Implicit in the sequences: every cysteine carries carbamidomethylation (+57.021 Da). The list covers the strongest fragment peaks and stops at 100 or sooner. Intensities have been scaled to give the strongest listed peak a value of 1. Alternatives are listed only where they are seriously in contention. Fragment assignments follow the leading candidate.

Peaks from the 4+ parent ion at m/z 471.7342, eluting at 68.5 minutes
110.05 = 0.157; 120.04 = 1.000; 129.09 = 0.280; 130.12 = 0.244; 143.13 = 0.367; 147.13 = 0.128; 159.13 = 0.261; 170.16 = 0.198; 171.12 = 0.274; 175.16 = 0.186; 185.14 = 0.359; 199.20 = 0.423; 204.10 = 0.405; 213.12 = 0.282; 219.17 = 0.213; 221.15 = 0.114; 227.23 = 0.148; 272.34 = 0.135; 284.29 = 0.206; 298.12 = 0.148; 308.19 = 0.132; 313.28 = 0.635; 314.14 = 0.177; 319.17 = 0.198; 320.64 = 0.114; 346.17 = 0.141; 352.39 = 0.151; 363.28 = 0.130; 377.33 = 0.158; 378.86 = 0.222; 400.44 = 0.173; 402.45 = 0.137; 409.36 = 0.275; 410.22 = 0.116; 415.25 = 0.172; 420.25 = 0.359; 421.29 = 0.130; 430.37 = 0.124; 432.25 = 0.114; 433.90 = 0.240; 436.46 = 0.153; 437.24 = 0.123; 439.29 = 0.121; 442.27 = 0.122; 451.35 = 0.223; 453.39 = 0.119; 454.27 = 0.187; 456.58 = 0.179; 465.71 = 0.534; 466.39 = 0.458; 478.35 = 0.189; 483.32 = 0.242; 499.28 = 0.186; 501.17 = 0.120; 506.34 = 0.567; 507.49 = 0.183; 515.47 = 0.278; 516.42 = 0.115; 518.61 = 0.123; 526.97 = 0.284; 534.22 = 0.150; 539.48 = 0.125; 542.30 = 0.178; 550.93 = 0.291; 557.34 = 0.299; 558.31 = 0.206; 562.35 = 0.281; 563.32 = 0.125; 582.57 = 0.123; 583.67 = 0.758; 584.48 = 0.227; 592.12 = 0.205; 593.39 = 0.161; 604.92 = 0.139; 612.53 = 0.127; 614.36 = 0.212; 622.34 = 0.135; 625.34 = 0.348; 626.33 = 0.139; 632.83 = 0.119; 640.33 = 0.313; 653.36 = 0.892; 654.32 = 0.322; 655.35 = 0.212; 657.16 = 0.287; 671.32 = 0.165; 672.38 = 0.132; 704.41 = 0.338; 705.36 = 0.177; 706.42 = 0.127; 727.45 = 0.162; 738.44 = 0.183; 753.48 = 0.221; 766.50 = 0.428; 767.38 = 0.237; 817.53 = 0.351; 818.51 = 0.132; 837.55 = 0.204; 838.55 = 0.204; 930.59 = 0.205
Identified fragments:
| m/z | ion |
|---|---|
| 147.13 | y1 +K |
| 204.10 | y2 +G |
| 319.17 | y3 +N[Deamidated] |
| 420.25 | y4 +T |
| 557.34 | y5 +H |
| 704.41 | y6 +M[Oxidation] |
| 817.53 | y7 +I |
| 930.59 | y8 +L |
| 465.71 | y8 2+ |
| 515.47 | y9 2+ +V |
| 550.93 | y10 2+ +A |
| 227.23 | b2 +EP |
| 671.32 | b5 +HCF |
| 346.17 | b3-H2O |
| 199.20 | a2 |
| 110.05 | immonium H |
| 120.04 | immonium F |
| 421.29 | y4 isotope |
| 705.36 | y6 isotope |
| 818.51 | y7 isotope |
Proposed sequence: EPHCFLAVLIM[Oxidation]HTN[Deamidated]GK
Reliability: confident
Mods: oxidation on M11 and deamidation on N14
Elemental formula: C83H130N22O24S2
Precursor error: +0.4 ppm
Explained intensity: 25%
Backbone bonds with an ion: 12 of 15
Measured neutral mass: 1882.908 Da
Order not fixed by the main ion series: E1-P2, H3-F5

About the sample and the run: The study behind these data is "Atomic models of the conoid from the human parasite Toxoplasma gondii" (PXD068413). The sample was prepared from Toxoplasma gondii. Protease: trypsin. What were the spectra measured on? Orbitrap Eclipse. The fragment scans are low resolution (about ±0.5 m/z).